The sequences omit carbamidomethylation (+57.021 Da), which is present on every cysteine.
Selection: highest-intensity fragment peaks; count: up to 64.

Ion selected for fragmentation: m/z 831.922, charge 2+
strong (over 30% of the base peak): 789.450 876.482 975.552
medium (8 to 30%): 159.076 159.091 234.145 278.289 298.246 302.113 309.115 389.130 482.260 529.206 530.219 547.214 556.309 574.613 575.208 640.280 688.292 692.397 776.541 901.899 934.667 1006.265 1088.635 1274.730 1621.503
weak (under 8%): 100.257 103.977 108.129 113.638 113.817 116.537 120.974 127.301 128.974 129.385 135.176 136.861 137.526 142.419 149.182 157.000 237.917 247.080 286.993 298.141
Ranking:
1) SADDWLVSPPLTFSK | 99%
PTMs: none
Molecular formula: C77H115N17O24
Intensity explained: 63%
Observed mass: 1661.829 Da
Assigned peaks: b2 159.08 | W immonium 159.09 | y2 234.15 | int DW 302.11 | b4 389.13 | y4 482.26 | a5 547.21 | int PPLTF 556.31 | b5 575.21 | b6 688.29 | y6 692.40 | y7 789.45 | y8 876.48 | y9 975.55 | y10 1088.64

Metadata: Sample from Prevotella intermedia ATCC 25611 = DSM 20706. Sample conditions: strain: ATCC 25611. Protein cleavage by trypsin. Instrument for these spectra: Orbitrap Fusion Lumos.